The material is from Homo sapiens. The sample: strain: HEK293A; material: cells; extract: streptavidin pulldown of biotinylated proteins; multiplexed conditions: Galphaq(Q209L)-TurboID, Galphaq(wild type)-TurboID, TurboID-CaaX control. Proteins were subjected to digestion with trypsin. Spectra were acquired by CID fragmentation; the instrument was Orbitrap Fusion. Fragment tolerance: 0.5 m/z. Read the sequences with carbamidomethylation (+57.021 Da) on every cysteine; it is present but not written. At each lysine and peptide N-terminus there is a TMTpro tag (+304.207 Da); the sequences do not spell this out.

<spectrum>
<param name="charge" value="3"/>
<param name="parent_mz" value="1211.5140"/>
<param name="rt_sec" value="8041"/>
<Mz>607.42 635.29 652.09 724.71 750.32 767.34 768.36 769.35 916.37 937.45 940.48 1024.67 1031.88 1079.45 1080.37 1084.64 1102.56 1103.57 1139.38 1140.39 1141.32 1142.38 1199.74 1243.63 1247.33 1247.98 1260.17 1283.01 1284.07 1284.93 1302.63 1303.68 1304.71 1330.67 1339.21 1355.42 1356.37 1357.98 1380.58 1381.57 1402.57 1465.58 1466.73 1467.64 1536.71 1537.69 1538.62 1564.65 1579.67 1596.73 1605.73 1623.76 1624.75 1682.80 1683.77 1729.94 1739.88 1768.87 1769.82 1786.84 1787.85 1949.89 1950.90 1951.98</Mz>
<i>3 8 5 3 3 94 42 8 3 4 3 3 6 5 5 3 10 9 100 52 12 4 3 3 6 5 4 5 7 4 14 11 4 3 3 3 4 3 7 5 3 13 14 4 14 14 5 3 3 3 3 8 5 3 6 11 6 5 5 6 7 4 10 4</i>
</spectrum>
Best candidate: SGWSSQSDYYASYYSSQ(deam)YDYGDPGHWDR
Conf.: 0.60
Lower-ranked matches: SGWSSQSDYYASYYSSQYDYGDPGHWDR selected as M+1, probability 0.15
Neutral mass: 3631.520 Da
Explained peaks for the leading candidate: b8 1139.38, y6 767.34, b8 M+1 1140.39, y6 M+1 768.36, b11 1536.71, b9 1302.63, b10 M+1 1466.73, b11 M+1 1537.69, b10 1465.58, b27^2 1729.94, b9 M+1 1303.68, y9 1102.56, y9 M+1 1103.57, b3 635.29, b12 1623.76, b13 M+1 1787.85, y11 1380.58, y14 1683.77, b13 1786.84, b12 M+1 1624.75, y11 M+1 1381.57, b13-H2O 1768.87, b6 937.45, b14 1949.89, y13 1596.73, y6-NH3 750.32, b7 1024.67, a3 607.42, b12-H2O 1605.73